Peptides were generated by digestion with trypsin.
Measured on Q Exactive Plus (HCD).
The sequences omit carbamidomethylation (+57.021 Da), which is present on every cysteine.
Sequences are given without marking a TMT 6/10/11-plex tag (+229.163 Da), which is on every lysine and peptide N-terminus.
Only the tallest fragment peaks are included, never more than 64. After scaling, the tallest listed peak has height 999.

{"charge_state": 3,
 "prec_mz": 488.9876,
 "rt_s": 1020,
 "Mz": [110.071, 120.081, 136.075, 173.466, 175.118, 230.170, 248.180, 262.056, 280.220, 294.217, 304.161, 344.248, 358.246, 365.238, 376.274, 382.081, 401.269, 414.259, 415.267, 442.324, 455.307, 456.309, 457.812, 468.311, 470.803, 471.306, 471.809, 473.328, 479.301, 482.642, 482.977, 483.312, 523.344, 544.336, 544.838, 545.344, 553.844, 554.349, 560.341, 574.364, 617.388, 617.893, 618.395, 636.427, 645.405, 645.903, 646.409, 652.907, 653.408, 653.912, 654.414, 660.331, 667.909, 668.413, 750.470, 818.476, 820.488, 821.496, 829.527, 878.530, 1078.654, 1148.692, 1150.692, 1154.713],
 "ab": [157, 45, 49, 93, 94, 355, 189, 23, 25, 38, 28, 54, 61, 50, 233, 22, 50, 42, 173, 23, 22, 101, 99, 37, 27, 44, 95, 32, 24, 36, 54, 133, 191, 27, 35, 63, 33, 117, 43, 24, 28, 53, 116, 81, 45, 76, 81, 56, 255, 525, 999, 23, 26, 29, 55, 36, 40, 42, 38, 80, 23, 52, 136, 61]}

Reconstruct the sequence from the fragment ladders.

At charge 3+, a precursor m/z of 488.9876 gives a neutral mass of 1463.941 Da.

y ladder from the C-terminus, baseline water + proton = 19.018:
y1 376.274: +357.256 = K(+229.16)
y2 523.344: +147.070 = F
y3 636.427: +113.083 = L/I
y4 750.470: +114.043 = N
y? 878.530: +128.060 = a gap (could be Q, or A + G, in either order)
Last y ion to whole peptide (MH+): 586.42 = K(+229.16) with the terminal +229.16

So far the sequence reads K<gap 128.060>NLFK, with masses in place of the unread parts. Leu and Ile weigh the same, so both are written L.

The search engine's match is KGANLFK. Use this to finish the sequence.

128.060 = GA (calculated 128.059)
Calculated mass 1463.943 Da; observed 1463.941 Da.

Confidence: confident
Fragment assignments: immonium F (120.081), cleaved tag (230.170), b1 2+ (294.217), b3 2+ (358.246), y1 (376.274), b4 2+ (415.267), b5 2+ (471.809), prec-NH3 3+ (483.312), y2 (523.344), b6 2+ (545.344), y3 (636.427), y4 (750.470), b4 (829.527), y6 (878.530)